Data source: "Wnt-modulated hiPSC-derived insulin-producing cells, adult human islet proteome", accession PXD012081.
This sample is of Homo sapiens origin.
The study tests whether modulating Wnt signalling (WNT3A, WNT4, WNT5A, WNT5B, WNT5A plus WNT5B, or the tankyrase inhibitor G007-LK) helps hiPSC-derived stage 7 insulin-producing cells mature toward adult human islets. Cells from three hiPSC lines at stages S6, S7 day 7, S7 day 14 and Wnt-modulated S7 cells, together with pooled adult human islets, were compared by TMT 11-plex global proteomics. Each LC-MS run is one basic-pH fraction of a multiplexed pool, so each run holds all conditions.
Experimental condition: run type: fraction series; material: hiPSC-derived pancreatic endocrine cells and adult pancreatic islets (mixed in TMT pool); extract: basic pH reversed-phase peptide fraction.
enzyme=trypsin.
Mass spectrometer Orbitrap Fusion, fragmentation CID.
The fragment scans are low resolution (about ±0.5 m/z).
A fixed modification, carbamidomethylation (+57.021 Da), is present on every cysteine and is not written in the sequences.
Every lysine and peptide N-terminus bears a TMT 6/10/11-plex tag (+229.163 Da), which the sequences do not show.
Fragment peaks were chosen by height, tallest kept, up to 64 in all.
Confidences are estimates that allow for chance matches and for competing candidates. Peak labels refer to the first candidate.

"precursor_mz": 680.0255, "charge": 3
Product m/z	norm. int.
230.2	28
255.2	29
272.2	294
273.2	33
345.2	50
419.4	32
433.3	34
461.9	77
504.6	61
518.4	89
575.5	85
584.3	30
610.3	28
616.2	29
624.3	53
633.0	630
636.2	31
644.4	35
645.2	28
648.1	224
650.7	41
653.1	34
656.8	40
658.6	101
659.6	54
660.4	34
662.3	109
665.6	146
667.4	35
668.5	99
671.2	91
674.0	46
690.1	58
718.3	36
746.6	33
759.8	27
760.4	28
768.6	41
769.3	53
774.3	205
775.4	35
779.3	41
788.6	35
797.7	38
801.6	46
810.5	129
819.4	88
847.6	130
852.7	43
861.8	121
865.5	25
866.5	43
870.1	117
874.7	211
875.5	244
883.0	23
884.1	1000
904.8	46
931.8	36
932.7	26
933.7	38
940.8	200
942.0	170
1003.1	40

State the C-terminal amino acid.
That is arginine (R).

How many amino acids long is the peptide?
14 residues in total.

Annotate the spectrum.
y2-NH3+ at 255.2 | y2+ at 272.2 | b1+ at 345.2 | b5++ at 518.4 | b6++ at 575.5 | b7++ at 633.0 | b8++ at 690.1 | b9++ at 718.3 | y7+ at 774.3 | y7+ isotope at 775.4 | b11-H2O++ at 810.5 | b11++ at 819.4 | y13++ at 847.6 | b3+ at 865.5 | b12++ at 884.1

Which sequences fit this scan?
DKYGINDNGTTEPR
Assignment confidence: 99%